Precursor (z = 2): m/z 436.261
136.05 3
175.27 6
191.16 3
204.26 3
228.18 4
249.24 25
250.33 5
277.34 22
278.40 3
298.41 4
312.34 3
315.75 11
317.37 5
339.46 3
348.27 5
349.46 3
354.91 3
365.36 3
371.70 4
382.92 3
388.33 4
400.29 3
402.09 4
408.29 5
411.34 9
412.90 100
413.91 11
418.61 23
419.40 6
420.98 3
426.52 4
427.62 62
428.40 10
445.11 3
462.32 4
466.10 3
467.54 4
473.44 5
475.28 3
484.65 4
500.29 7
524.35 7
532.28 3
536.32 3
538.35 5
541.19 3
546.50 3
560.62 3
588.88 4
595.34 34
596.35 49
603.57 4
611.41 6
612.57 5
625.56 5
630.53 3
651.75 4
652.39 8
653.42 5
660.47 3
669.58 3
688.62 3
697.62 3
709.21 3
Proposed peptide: YLALVHR (0.95)
Elemental formula: C41H66N12O9; Theoretical neutral mass: 870.5076 Da; Backbone bonds with an ion: 5 of 6; Neutral mass: 870.507 Da; Order taken from the database: Y1-L2
What each peak is: y1 (175.27) | a2 (249.24) | b2 (277.34) | y2 (312.34) | b3 (348.27) | y3 (411.34) | precursor-H2O++ (427.62) | y4 (524.35) | y5 (595.34) | b6 (697.62)

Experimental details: Species in the dataset: Bathymodiolus thermophilus and Bathymodiolus azoricus. Recorded for this sample: material: gill tissue. Peptides were generated by digestion with trypsin. MS2 resolution: low (0.5 m/z tolerance).